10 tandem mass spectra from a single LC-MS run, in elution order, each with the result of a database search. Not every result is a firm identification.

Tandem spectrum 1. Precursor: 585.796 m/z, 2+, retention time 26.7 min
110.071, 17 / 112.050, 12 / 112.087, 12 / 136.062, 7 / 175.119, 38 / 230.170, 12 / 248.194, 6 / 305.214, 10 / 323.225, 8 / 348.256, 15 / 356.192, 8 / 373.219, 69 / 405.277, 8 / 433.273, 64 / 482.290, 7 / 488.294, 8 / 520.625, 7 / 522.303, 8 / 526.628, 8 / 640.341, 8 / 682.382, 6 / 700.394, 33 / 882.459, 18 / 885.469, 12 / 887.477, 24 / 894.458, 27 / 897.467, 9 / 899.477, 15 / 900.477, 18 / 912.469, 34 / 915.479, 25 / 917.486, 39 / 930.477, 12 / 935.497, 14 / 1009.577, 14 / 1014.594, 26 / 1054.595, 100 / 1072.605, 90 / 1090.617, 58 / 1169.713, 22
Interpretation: [TMTpro]-QPST[Phospho]PTR (25%) or [TMTpro]-QPS[Phospho]TPTR (10%) or other (65%)
Precursor neutral mass: 1169.577 Da
Matched peaks for the first candidate:
110.071, 17 = n/a / 112.050, 12 = n/a / 112.087, 12 = immonium R-NH3 / 136.062, 7 = n/a / 175.119, 38 = y1 / 230.170, 12 = n/a / 248.194, 6 = n/a / 305.214, 10 = cleaved tag / 323.225, 8 = n/a / 348.256, 15 = n/a / 356.192, 8 = y3-NH3 / 373.219, 69 = y3 / 405.277, 8 = a1 / 433.273, 64 = b1 / 482.290, 7 = n/a / 488.294, 8 = n/a / 520.625, 7 = n/a / 522.303, 8 = n/a / 526.628, 8 = n/a / 640.341, 8 = y6-H3PO4 / 682.382, 6 = n/a / 700.394, 33 = b4-H3PO4 / 882.459, 18 = n/a / 885.469, 12 = n/a / 887.477, 24 = n/a / 894.458, 27 = n/a / 897.467, 9 = n/a / 899.477, 15 = n/a / 900.477, 18 = n/a / 912.469, 34 = n/a / 915.479, 25 = n/a / 917.486, 39 = n/a / 930.477, 12 = n/a / 935.497, 14 = n/a / 1009.577, 14 = n/a / 1014.594, 26 = n/a / 1054.595, 100 = n/a / 1072.605, 90 = n/a / 1090.617, 58 = n/a / 1169.713, 22 = n/a

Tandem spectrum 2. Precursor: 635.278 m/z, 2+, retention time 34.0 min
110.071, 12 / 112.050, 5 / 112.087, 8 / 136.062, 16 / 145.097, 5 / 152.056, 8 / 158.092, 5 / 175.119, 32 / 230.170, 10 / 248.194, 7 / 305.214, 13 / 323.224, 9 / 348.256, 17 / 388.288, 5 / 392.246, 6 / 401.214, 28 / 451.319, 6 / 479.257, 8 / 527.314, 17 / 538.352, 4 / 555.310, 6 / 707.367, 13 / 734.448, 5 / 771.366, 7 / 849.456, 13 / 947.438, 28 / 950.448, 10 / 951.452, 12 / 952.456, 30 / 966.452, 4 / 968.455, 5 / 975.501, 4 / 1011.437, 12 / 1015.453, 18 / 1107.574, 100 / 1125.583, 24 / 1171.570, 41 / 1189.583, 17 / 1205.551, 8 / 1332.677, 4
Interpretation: [TMTpro]-SYM[Oxidation]S[Phospho]PER (55%) or other (45%)
Precursor neutral mass: 1268.541 Da
Matched peaks:
110.071, 12 = n/a / 112.050, 5 = n/a / 112.087, 8 = immonium R-NH3 / 136.062, 16 = n/a / 145.097, 5 = n/a / 152.056, 8 = n/a / 158.092, 5 = y1-NH3 / 175.119, 32 = y1 / 230.170, 10 = n/a / 248.194, 7 = n/a / 305.214, 13 = cleaved tag / 323.224, 9 = n/a / 348.256, 17 = n/a / 388.288, 5 = n/a / 392.246, 6 = b1 / 401.214, 28 = y3 / 451.319, 6 = n/a / 479.257, 8 = n/a / 527.314, 17 = a2 / 538.352, 4 = n/a / 555.310, 6 = b2 / 707.367, 13 = n/a / 734.448, 5 = n/a / 771.366, 7 = b4-H3PO4 / 849.456, 13 = n/a / 947.438, 28 = n/a / 950.448, 10 = n/a / 951.452, 12 = n/a / 952.456, 30 = n/a / 966.452, 4 = n/a / 968.455, 5 = n/a / 975.501, 4 = n/a / 1011.437, 12 = n/a / 1015.453, 18 = n/a / 1107.574, 100 = n/a / 1125.583, 24 = n/a / 1171.570, 41 = n/a / 1189.583, 17 = n/a / 1205.551, 8 = n/a / 1332.677, 4 = n/a

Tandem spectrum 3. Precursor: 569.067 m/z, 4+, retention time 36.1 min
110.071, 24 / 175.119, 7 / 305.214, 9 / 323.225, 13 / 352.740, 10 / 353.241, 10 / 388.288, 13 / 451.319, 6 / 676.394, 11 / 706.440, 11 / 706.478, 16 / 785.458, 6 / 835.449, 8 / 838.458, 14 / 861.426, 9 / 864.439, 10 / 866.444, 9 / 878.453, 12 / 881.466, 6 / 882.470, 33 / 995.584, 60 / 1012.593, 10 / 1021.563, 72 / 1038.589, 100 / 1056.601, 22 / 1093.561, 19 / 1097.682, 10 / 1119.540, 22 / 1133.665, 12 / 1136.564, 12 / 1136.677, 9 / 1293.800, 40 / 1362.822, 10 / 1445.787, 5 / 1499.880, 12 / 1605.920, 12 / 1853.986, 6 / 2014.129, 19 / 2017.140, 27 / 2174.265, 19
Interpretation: unassigned
Precursor neutral mass: 2272.239 Da

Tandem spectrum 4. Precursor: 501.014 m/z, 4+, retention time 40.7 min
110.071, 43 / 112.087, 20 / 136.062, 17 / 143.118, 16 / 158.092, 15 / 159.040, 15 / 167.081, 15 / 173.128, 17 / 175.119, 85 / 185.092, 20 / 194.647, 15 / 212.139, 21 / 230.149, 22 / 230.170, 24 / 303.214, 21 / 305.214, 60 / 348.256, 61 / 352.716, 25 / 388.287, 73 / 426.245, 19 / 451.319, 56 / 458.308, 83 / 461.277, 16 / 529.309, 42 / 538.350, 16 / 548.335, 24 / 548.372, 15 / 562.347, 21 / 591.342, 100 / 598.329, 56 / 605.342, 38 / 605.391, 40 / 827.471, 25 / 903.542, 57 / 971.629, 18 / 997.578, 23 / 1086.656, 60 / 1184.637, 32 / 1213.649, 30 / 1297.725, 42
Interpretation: no confident match
Precursor neutral mass: 2000.027 Da

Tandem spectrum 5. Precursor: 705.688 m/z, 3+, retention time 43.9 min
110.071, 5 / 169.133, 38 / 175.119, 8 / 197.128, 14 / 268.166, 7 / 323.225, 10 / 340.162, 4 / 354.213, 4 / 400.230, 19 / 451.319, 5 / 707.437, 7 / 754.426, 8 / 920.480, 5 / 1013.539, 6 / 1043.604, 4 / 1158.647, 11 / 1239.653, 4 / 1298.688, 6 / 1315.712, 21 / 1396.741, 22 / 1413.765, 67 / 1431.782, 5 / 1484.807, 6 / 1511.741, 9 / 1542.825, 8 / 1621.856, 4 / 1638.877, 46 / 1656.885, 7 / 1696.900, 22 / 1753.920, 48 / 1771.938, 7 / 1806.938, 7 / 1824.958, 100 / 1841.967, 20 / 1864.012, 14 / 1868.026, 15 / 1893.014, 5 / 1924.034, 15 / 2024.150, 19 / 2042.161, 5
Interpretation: none found
Precursor neutral mass: 2114.042 Da

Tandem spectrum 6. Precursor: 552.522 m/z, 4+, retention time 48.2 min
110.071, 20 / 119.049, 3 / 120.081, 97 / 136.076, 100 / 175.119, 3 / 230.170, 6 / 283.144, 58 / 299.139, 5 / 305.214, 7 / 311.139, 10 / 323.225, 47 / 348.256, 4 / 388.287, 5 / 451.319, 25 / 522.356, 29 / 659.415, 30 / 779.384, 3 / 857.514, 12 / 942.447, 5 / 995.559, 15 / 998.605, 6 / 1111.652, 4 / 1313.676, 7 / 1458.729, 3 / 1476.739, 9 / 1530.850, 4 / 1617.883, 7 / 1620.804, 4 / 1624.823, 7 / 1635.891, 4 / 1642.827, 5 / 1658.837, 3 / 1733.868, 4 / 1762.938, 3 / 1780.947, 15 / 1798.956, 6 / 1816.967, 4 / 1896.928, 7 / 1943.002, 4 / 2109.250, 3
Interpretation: [TMTpro]-FYYSSGSSS[Phospho]PTHAK[TMTpro] (25%) or [TMTpro]-FY[Phospho]YSSGSSSPTHAK[TMTpro] (20%) or [TMTpro]-FYY[Phospho]SSGSSSPTHAK[TMTpro] (10%) or [TMTpro]-FYYS[Phospho]SGSSSPTHAK[TMTpro] (10%) or other (35%)
Precursor neutral mass: 2206.059 Da
Matched peaks for the first candidate:
110.071, 20 = immonium H / 119.049, 3 = n/a / 120.081, 97 = immonium F / 136.076, 100 = immonium Y / 175.119, 3 = n/a / 230.170, 6 = n/a / 283.144, 58 = n/a / 299.139, 5 = n/a / 305.214, 7 = cleaved tag / 311.139, 10 = n/a / 323.225, 47 = n/a / 348.256, 4 = n/a / 388.287, 5 = n/a / 451.319, 25 = y1 / 522.356, 29 = y2 / 659.415, 30 = y3 / 779.384, 3 = n/a / 857.514, 12 = y5 / 942.447, 5 = n/a / 995.559, 15 = n/a / 998.605, 6 = n/a / 1111.652, 4 = n/a / 1313.676, 7 = n/a / 1458.729, 3 = n/a / 1476.739, 9 = n/a / 1530.850, 4 = n/a / 1617.883, 7 = n/a / 1620.804, 4 = n/a / 1624.823, 7 = n/a / 1635.891, 4 = n/a / 1642.827, 5 = n/a / 1658.837, 3 = n/a / 1733.868, 4 = n/a / 1762.938, 3 = n/a / 1780.947, 15 = n/a / 1798.956, 6 = n/a / 1816.967, 4 = n/a / 1896.928, 7 = n/a / 1943.002, 4 = n/a / 2109.250, 3 = n/a

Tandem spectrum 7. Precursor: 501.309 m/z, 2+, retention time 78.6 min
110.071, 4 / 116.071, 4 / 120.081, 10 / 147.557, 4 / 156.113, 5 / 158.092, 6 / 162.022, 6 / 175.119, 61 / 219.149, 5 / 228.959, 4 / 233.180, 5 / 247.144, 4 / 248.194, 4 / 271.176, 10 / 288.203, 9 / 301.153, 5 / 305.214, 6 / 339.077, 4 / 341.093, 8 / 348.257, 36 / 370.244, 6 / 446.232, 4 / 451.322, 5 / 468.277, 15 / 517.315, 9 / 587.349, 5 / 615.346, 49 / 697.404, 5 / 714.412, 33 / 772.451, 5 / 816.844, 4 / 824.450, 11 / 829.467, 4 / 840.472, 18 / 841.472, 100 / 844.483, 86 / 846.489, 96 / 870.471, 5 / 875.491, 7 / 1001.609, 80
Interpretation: no reliable match
Precursor neutral mass: 1000.603 Da

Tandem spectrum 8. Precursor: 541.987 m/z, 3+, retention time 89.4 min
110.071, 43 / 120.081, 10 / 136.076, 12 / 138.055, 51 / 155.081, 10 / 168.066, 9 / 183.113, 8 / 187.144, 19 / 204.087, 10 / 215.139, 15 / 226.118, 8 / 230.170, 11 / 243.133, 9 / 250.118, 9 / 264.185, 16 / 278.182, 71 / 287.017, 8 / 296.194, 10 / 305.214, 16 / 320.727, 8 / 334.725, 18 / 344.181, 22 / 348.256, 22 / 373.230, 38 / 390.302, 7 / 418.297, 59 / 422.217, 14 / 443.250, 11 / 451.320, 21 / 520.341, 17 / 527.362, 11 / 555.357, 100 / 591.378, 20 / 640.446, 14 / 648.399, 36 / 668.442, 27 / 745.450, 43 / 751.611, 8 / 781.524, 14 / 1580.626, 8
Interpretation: [TMTpro]-LHLLPGAS[Phospho]K[TMTpro] (98%)
Precursor neutral mass: 1622.939 Da
Matched peaks:
110.071, 43 = immonium H / 120.081, 10 = n/a / 136.076, 12 = n/a / 138.055, 51 = n/a / 155.081, 10 = int. PG / 168.066, 9 = n/a / 183.113, 8 = n/a / 187.144, 19 = n/a / 204.087, 10 = n/a / 215.139, 15 = n/a / 226.118, 8 = int. PGA / 230.170, 11 = n/a / 243.133, 9 = n/a / 250.118, 9 = n/a / 264.185, 16 = n/a / 278.182, 71 = b2^2 / 287.017, 8 = n/a / 296.194, 10 = y3-H3PO4^2 / 305.214, 16 = cleaved tag / 320.727, 8 = n/a / 334.725, 18 = b3^2 / 344.181, 22 = n/a / 348.256, 22 = n/a / 373.230, 38 = y5-H3PO4^2 / 390.302, 7 = a1 / 418.297, 59 = b1 / 422.217, 14 = y5^2 / 443.250, 11 = n/a / 451.320, 21 = y1 / 520.341, 17 = y2-H3PO4 / 527.362, 11 = a2 / 555.357, 100 = b2 / 591.378, 20 = y3-H3PO4 / 640.446, 14 = a3 / 648.399, 36 = y4-H3PO4 / 668.442, 27 = b3 / 745.450, 43 = y5-H3PO4 / 751.611, 8 = n/a / 781.524, 14 = b4 / 1580.626, 8 = n/a

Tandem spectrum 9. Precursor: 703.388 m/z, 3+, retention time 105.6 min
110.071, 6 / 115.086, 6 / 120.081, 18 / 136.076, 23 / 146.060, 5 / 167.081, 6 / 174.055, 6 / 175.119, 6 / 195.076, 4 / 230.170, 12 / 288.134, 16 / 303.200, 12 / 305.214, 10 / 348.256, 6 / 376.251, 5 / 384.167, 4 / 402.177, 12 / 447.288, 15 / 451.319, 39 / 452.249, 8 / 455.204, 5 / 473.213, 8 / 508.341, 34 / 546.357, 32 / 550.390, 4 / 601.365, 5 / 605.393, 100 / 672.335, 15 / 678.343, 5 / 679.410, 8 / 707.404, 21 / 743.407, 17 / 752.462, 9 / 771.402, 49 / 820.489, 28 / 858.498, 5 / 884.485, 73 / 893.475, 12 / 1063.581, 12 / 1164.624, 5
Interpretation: [Acetyl]-NAHSK[TMTpro]EM[Oxidation]VPLMGK[TMTpro] (30%) or other (70%)
Precursor neutral mass: 2107.142 Da
Matched peaks:
110.071, 6 = immonium H / 115.086, 6 = n/a / 120.081, 18 = n/a / 136.076, 23 = n/a / 146.060, 5 = n/a / 167.081, 6 = n/a / 174.055, 6 = n/a / 175.119, 6 = n/a / 195.076, 4 = n/a / 230.170, 12 = n/a / 288.134, 16 = n/a / 303.200, 12 = n/a / 305.214, 10 = cleaved tag / 348.256, 6 = n/a / 376.251, 5 = n/a / 384.167, 4 = n/a / 402.177, 12 = n/a / 447.288, 15 = n/a / 451.319, 39 = y1 / 452.249, 8 = n/a / 455.204, 5 = n/a / 473.213, 8 = n/a / 508.341, 34 = y2 / 546.357, 32 = n/a / 550.390, 4 = n/a / 601.365, 5 = n/a / 605.393, 100 = n/a / 672.335, 15 = n/a / 678.343, 5 = n/a / 679.410, 8 = n/a / 707.404, 21 = n/a / 743.407, 17 = n/a / 752.462, 9 = y4 / 771.402, 49 = n/a / 820.489, 28 = y9-NH3^2 / 858.498, 5 = n/a / 884.485, 73 = b5 / 893.475, 12 = n/a / 1063.581, 12 = n/a / 1164.624, 5 = n/a

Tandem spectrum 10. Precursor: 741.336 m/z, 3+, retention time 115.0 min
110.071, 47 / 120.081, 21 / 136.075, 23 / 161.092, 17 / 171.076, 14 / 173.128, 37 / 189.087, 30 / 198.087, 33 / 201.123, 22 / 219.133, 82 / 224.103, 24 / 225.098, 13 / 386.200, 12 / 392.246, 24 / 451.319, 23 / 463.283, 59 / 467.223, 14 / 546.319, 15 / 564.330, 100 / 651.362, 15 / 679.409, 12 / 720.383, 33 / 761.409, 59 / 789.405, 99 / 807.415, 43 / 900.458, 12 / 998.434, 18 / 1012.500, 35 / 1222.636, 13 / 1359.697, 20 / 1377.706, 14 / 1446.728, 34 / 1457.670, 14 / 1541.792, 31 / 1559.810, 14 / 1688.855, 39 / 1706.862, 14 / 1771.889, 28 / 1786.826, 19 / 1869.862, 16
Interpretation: [TMTpro]-SATSSS[Phospho]PGS[Phospho]PIHSLETSL (40%) or [TMTpro]-SATSS[Phospho]SPGS[Phospho]PIHSLETSL (25%) or [TMTpro]-SATSSS[Phospho]PGSPIHS[Phospho]LETSL (10%) or [TMTpro]-SATSS[Phospho]SPGSPIHS[Phospho]LETSL (5%) or other (20%)
Precursor neutral mass: 2220.986 Da
Matched peaks for the first candidate:
110.071, 47 = immonium H / 120.081, 21 = n/a / 136.075, 23 = n/a / 161.092, 17 = n/a / 171.076, 14 = n/a / 173.128, 37 = n/a / 189.087, 30 = n/a / 198.087, 33 = n/a / 201.123, 22 = y2-H2O / 219.133, 82 = y2 / 224.103, 24 = n/a / 225.098, 13 = n/a / 386.200, 12 = n/a / 392.246, 24 = b1 / 451.319, 23 = n/a / 463.283, 59 = b2 / 467.223, 14 = int. HSLE / 546.319, 15 = b3-H2O / 564.330, 100 = b3 / 651.362, 15 = b4 / 679.409, 12 = n/a / 720.383, 33 = b5-H2O / 761.409, 59 = n/a / 789.405, 99 = n/a / 807.415, 43 = b6-H3PO4 / 900.458, 12 = n/a / 998.434, 18 = n/a / 1012.500, 35 = n/a / 1222.636, 13 = n/a / 1359.697, 20 = n/a / 1377.706, 14 = n/a / 1446.728, 34 = n/a / 1457.670, 14 = n/a / 1541.792, 31 = n/a / 1559.810, 14 = n/a / 1688.855, 39 = n/a / 1706.862, 14 = n/a / 1771.889, 28 = n/a / 1786.826, 19 = n/a / 1869.862, 16 = n/a

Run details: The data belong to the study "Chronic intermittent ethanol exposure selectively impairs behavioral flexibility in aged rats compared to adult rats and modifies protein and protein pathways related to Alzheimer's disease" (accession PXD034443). Origin (species): Rattus norvegicus. Sample conditions: material: hippocampus; time: aged (70 weeks old at start); extract: phosphopeptide enrichment; tmt mix: ethanol gavage and water gavage rats; fraction: 4. The digesting enzyme was trypsin. MS instrument: Q Exactive HF.